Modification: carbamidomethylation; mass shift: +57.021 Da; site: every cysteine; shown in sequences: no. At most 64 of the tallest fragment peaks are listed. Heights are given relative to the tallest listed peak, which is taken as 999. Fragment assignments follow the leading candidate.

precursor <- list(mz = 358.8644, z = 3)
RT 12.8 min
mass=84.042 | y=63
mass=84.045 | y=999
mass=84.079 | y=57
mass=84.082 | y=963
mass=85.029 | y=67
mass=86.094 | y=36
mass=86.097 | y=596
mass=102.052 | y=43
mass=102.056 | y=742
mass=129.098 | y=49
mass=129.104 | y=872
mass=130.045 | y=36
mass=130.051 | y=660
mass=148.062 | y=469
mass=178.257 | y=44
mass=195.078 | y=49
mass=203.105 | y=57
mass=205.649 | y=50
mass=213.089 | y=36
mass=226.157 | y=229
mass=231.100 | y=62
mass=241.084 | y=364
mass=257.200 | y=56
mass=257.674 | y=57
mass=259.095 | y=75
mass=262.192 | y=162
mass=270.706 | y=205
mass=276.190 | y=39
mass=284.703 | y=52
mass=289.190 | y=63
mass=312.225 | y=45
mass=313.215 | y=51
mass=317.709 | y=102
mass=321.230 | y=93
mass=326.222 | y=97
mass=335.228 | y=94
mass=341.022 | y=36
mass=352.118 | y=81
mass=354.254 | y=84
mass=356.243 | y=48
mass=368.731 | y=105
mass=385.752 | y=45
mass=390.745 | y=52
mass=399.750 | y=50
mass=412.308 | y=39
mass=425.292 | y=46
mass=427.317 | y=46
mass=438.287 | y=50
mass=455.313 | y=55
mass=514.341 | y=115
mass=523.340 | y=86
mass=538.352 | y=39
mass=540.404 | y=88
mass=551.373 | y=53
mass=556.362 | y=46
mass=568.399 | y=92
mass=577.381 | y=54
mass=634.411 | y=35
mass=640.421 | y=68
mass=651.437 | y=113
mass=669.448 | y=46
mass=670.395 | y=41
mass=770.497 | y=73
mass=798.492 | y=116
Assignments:
84.05 → imm(E-H2O)
84.08 → imm(K-NH3)
102.06 → imm(E)
130.05 → y1-H2O
86.10 → imm(L/I)
148.06 → y1
798.49 → b7
651.44 → b6-H2O
326.22 → b6-H2O++
335.23 → b6++
568.40 → b5
540.40 → a5
259.10 → y2-H2O
770.50 → a7
455.31 → b4
551.37 → b5-NH3
284.70 → b5++
390.75 → b7-H2O++
438.29 → b4-NH3
399.75 → b7++
356.24 → b3
427.32 → a4
669.45 → b6
276.19 → b5-NH3++
Candidate peptides:
- KARVITEEE (confidence 99%)
Formula: C45H79N13O17
Calculated mass: 1073.5717 Da
Share of listed intensity explained: 59%
Bonds covered: 6 of 8
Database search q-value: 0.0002
Protein: Large ribosomal subunit protein eL13 (RPL13, P26373)
Location: 165-173
Measured neutral mass: 1073.571 Da

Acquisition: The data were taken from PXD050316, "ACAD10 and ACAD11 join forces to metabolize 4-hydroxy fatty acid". Species: Homo sapiens. Sample conditions: material: cell lysate affinity pull-down; extract: anti-HA pull-down. The protease used was Glu-C. The peptide ions were fragmented by HCD; the mass spectrometer was Orbitrap Fusion Lumos.